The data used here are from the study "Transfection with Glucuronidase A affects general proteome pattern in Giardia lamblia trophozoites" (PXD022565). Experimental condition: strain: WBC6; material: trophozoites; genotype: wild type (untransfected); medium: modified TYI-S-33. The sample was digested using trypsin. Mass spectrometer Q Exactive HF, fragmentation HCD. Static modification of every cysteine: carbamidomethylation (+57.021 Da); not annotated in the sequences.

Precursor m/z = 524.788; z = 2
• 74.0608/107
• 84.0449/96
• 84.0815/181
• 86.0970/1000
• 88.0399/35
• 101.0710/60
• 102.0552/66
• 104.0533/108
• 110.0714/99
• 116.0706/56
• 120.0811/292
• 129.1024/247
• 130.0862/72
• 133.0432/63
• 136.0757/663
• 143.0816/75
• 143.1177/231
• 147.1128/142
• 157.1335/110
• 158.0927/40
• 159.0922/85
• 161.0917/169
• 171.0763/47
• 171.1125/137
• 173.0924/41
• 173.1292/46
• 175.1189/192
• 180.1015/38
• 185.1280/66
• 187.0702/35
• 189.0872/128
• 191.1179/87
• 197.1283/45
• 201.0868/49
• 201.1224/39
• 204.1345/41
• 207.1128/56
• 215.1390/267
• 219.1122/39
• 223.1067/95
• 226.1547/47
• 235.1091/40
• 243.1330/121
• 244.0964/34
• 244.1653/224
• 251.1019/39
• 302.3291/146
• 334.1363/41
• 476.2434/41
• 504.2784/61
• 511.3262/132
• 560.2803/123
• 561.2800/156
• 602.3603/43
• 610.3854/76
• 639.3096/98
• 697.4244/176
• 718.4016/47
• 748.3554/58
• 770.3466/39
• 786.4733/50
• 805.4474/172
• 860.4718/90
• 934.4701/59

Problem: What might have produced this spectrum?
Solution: TSYSVGPLPK
Match probability: 0.99

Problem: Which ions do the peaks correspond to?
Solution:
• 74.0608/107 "a1"
• 84.0449/96 "unknown"
• 84.0815/181 "imm. K-NH3"
• 86.0970/1000 "imm. L/I"
• 88.0399/35 "unknown"
• 101.0710/60 "unknown"
• 102.0552/66 "unknown"
• 104.0533/108 "unknown"
• 110.0714/99 "unknown"
• 116.0706/56 "unknown"
• 120.0811/292 "unknown"
• 129.1024/247 "y1-H2O"
• 130.0862/72 "y1-NH3"
• 133.0432/63 "unknown"
• 136.0757/663 "imm. Y"
• 143.0816/75 "unknown"
• 143.1177/231 "unknown"
• 147.1128/142 "y1"
• 157.1335/110 "unknown"
• 158.0927/40 "unknown"
• 159.0922/85 "unknown"
• 161.0917/169 "a2"
• 171.0763/47 "b2-H2O"
• 171.1125/137 "unknown"
• 173.0924/41 "unknown"
• 173.1292/46 "unknown"
• 175.1189/192 "unknown"
• 180.1015/38 "unknown"
• 185.1280/66 "unknown"
• 187.0702/35 "unknown"
• 189.0872/128 "b2"
• 191.1179/87 "unknown"
• 197.1283/45 "unknown"
• 201.0868/49 "unknown"
• 201.1224/39 "unknown"
• 204.1345/41 "unknown"
• 207.1128/56 "unknown"
• 215.1390/267 "unknown"
• 219.1122/39 "unknown"
• 223.1067/95 "int SY-CO"
• 226.1547/47 "y2-H2O"
• 235.1091/40 "unknown"
• 243.1330/121 "unknown"
• 244.0964/34 "unknown"
• 244.1653/224 "y2"
• 251.1019/39 "int SY"
• 302.3291/146 "unknown"
• 334.1363/41 "b3-H2O"
• 476.2434/41 "unknown"
• 504.2784/61 "unknown"
• 511.3262/132 "y5"
• 560.2803/123 "unknown"
• 561.2800/156 "unknown"
• 602.3603/43 "unknown"
• 610.3854/76 "unknown"
• 639.3096/98 "unknown"
• 697.4244/176 "y7"
• 718.4016/47 "unknown"
• 748.3554/58 "unknown"
• 770.3466/39 "unknown"
• 786.4733/50 "unknown"
• 805.4474/172 "unknown"
• 860.4718/90 "unknown"
• 934.4701/59 "unknown"

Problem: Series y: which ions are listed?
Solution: y1, y2, y5 and y7.

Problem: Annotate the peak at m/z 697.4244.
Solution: The peak at m/z 697.4244 comes from y7, that is, the last 7 residues (SVGPLPK), charge 1+.

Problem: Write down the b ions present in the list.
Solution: b2.